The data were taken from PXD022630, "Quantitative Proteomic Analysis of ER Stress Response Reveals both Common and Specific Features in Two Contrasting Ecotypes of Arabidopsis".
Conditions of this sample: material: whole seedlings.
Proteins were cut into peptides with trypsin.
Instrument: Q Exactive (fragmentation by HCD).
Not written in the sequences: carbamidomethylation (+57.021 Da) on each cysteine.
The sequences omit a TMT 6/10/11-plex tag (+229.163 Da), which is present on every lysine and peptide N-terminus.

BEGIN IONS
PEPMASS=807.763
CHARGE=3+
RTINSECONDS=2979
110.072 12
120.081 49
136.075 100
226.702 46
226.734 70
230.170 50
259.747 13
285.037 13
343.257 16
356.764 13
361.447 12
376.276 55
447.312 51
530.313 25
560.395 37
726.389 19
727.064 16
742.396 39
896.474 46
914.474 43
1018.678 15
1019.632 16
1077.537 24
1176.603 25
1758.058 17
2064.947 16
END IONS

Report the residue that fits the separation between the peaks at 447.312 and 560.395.
The gap comes to 113.083. The residue that fits is leucine or isoleucine (L/I), residue mass 113.084.

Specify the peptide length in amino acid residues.
The peptide is 17 residues long.

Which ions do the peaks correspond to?
376.28,y1 +K
447.31,y2 +A
560.40,y3 +L
530.31,b3 +QTA
742.40,b5 +PD
914.47,b7 +AT
1077.54,b8 +Y
1176.60,b9 +V
896.47,b7-H2O
120.08,imm. F
136.08,imm. Y
230.17,intact tag

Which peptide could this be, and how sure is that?
QTAPDATYVYFM[+15.9949]DLLAK
Estimated confidence: 99%

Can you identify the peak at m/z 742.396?
mz=742.396; ion=b5; description=the first 5 residues (QTAPD), charge 1+

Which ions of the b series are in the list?
b3, b5, b7, b8 and b9.

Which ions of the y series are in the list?
y1, y2 and y3.